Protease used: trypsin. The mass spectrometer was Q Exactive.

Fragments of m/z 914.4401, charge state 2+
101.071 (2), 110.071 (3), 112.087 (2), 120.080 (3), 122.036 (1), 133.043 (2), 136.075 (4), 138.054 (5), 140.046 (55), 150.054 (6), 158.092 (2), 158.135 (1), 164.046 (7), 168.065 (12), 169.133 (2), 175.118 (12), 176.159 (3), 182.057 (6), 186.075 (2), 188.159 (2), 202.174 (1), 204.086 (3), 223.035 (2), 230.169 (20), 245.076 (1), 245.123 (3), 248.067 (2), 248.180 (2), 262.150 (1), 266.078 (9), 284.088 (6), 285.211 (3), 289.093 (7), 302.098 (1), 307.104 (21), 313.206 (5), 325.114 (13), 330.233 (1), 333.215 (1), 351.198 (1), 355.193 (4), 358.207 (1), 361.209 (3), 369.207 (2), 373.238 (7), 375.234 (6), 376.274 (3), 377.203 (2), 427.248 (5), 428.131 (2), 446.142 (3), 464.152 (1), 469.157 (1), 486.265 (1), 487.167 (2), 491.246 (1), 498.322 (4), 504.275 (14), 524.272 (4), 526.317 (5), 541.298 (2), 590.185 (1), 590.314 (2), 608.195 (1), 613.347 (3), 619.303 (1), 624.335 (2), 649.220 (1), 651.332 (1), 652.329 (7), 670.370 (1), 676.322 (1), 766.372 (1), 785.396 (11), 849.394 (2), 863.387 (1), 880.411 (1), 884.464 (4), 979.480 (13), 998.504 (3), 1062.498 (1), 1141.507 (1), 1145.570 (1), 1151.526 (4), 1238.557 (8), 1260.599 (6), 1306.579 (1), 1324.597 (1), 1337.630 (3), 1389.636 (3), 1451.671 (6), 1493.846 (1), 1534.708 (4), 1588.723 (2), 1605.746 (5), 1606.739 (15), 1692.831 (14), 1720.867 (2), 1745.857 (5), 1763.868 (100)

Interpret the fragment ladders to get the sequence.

In neutral form, the 2+ precursor at m/z 914.4401 has a mass of 1826.866 Da.

y ladder, read from the C-terminal end, beginning with water plus a proton (19.018):
y1 175.118: +156.100 = R
y2 262.150: +87.032 = S
y3 375.234: +113.084 = L/I
y4 504.275: +129.041 = E
y5 619.303: +115.028 = D
y6 766.372: +147.069 = F
y7 880.411: +114.039 = N
y8 979.480: +99.069 = V
y10 1151.526: +172.046 = a gap that could be D + G
y11 1238.557: +87.031 = S
y12 1337.630: +99.073 = V
y13 1451.671: +114.041 = N
From the last y ion up to MH+: 376.20 = M(+15.99) with the terminal +229.16

b ions read from the N-terminal end; the starting point is a proton (1.007):
b1 377.203: +376.196 = M(+15.99) with the terminal +229.16
b2 491.246: +114.043 = N
b3 590.314: +99.068 = V
b 849.394: +259.080 = a gap that could be C(+57.02) + V, or M + Q
b 1062.498: +213.104 = a gap that could be G + R, or N + V
b 1324.597: +262.099 = a gap that could be D + F, or M + M

So far the sequence reads [+229.1629]-M[+15.9949]NVS<172.046>VNFDELSR, with masses in place of the unread parts. Any L could be I.

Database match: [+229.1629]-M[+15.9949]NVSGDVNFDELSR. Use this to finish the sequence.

GD accounts for the 172.046 gap (calc. 172.048).
Peptide mass: 1826.867 Da (calculated).

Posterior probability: 99%
Annotated peaks: 230.169 [cleaved tag], 504.275 [y4], 979.480 [y8], 175.118 [y1], 785.396 [b6-CH4SO], 1238.557 [y11], 1260.599 [b10-CH4SO], 375.234 [y3], 1451.671 [y13], 526.317 [b3-CH4SO], 427.248 [b2-CH4SO], 1151.526 [y10], 884.464 [b7-CH4SO], 245.123 [y2-NH3], 1337.630 [y12], 1389.636 [b11-CH4SO], 998.504 [b8-CH4SO], 613.347 [b4-CH4SO], 120.080 [imm(F)], 158.092 [y1-NH3], 112.087 [imm(R-NH3)], 849.394 [b6], 590.314 [b3], 377.203 [b1], 262.150 [y2], 491.246 [b2], 766.372 [y6], 1145.570 [b9-CH4SO], 1324.597 [b10], 1306.579 [b10-H2O], 619.303 [y5], 670.370 [b5-CH4SO], 358.207 [y3-NH3], 486.265 [y4-H2O], 1062.498 [b8], 863.387 [y7-NH3], 880.411 [y7]